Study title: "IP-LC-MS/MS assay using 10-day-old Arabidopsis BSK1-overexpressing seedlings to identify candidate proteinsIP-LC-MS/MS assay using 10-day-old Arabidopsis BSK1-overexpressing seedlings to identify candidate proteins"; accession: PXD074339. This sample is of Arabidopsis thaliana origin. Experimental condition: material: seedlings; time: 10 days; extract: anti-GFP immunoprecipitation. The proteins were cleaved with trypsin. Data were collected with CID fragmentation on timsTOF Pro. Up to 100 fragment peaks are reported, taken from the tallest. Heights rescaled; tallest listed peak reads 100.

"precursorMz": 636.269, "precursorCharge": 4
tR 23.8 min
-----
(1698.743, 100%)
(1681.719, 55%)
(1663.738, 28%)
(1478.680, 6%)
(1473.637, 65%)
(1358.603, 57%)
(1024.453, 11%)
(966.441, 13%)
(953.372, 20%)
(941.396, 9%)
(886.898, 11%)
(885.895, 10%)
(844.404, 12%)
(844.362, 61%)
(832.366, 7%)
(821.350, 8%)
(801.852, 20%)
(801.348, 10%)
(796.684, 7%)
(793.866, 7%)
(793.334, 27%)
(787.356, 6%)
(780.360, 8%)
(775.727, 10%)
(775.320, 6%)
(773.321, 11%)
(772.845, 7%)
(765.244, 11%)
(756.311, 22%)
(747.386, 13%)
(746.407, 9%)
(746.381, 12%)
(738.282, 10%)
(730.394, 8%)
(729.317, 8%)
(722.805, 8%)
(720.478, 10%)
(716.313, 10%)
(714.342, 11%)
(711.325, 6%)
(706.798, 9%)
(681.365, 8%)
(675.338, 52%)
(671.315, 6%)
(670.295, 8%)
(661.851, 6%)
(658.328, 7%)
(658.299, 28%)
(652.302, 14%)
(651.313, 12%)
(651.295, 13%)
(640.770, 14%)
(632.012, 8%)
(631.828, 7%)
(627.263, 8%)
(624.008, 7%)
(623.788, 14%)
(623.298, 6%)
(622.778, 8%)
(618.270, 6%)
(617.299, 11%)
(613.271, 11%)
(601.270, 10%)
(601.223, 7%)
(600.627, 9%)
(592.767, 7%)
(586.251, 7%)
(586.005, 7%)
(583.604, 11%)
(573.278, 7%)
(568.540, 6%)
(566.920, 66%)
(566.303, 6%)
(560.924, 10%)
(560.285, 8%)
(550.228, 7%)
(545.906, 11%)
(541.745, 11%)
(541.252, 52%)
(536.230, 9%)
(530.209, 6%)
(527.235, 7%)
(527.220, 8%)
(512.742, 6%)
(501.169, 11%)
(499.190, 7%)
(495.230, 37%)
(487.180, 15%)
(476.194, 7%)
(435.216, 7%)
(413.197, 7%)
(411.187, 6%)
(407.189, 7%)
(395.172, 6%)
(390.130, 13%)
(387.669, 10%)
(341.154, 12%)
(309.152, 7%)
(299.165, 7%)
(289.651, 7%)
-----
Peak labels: y4^2 289.651, y5 675.338, y6 746.381, y8 1024.453, y8^2 512.742, y9^2 541.252, y10^2 622.778, y11^2 651.295, y12 1358.603, y13 1473.637, y14^2 801.348, y15 1698.743, y15^3 566.920, y21^3 796.684, b5 495.230, b6 658.299, b7 773.321, b8 844.362, b9 941.396, y4-H2O 560.285, y15-NH3 1681.719, precursor-NH3^4 632.012, YGYD internal 499.190, PPNEY internal 601.270
Candidates, best first:
1. GPPNEYDAPQDGGYGYDAPHEHR | 0.99
Modifications: none; Formula: C110H148N32O39; Cleavages seen: 15 of 22; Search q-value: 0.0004